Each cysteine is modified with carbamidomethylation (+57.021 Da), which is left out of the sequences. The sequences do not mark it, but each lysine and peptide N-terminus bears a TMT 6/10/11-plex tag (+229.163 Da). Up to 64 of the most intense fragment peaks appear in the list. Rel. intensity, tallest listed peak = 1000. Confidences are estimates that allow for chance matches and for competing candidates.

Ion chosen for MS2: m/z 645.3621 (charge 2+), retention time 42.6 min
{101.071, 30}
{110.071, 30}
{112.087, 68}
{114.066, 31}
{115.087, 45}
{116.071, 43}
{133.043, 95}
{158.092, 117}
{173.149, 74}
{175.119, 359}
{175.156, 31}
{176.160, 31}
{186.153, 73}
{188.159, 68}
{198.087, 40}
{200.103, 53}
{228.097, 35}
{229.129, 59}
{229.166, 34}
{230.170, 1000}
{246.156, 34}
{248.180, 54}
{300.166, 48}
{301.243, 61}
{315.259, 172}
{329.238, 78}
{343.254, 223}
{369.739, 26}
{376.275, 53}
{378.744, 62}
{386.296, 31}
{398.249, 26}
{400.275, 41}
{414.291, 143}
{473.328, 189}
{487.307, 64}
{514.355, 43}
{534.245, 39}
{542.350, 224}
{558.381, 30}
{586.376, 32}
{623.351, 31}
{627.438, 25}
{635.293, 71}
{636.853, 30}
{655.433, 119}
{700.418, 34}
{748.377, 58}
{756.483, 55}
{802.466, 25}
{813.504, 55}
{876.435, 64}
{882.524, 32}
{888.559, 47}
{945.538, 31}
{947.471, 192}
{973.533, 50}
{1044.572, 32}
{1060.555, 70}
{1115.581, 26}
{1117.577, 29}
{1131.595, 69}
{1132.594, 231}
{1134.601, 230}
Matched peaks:
175.119 → y(1) +R
246.156 → y(2) +A
534.245 → y(5) +GCA
635.293 → y(6) +T
748.377 → y(7) +I
876.435 → y(8) +Q
947.471 → y(9) +A
343.254 → b(1) +L
414.291 → b(2) +A
542.350 → b(3) +Q
655.433 → b(4) +I
756.483 → b(5) +T
813.504 → b(6) +G
973.533 → b(7) +C
1044.572 → b(8) +A
158.092 → y(1)-NH3
229.129 → y(2)-NH3
300.166 → y(3)-NH3
315.259 → a(1)
386.296 → a(2)
514.355 → a(3)
627.438 → a(4)
945.538 → a(7)
636.853 → parent-NH3(2+)
101.071 → Q immonium
112.087 → R-NH3 immonium
133.043 → C(cam) immonium
230.170 → whole tag
Proposed peptides:
  LAQITGCAAR	99%
PTMs: only the fixed ones
Elemental formula: C51[13C]4H97N16[15N]O16S
Calculated monoisotopic mass: 1288.7124 Da
Error: -2.2 ppm
Bond coverage: 9 of 9
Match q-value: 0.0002
Species: Oreochromis niloticus

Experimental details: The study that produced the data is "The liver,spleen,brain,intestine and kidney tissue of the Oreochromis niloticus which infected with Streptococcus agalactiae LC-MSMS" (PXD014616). Organism(s): Oreochromis niloticus niloticus. Nile tilapia were infected with a virulent Streptococcus agalactiae strain (HN016) or its attenuated passage-derived strain (YM001), alongside uninfected controls, to study how the pathogen causes acute meningitis. Host tissues were analysed by TMT-labelled quantitative proteomics with high-pH peptide fractionation. Recorded for this sample: fraction: 10. Proteolysis was carried out with trypsin. MS2 spectra: HCD, acquired on Q Exactive.